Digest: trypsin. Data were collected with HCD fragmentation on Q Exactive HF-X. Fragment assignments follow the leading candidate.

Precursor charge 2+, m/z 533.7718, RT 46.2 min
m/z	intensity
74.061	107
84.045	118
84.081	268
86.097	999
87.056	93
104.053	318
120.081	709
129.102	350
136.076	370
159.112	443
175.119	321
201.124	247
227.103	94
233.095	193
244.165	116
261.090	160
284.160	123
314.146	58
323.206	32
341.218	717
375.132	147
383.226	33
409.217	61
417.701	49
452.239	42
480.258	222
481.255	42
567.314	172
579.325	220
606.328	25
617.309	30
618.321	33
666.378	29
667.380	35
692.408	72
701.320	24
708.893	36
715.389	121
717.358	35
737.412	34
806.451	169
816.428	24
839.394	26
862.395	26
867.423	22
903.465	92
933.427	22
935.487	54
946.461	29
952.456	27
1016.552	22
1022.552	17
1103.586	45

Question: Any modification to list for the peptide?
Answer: No, none.

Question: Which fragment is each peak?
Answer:
84.045 → immonium E-H2O
86.097 → immonium L/I
87.056 → immonium N
104.053 → immonium M
136.076 → immonium Y
175.119 → y1
233.095 → a2
261.090 → b2
375.132 → b3
409.217 → y3
480.258 → y4
579.325 → y5
692.408 → y6
806.451 → y7
935.487 → y8

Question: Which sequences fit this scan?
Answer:
1. MENLVAYAR - 0.99
Probable co-eluting peptide: TDKTPDGFAVPEPPK (3+, m/z 533.61): y2 244.165, y3 341.218, y5 567.314, y6 666.378, b8 862.395, b9 933.427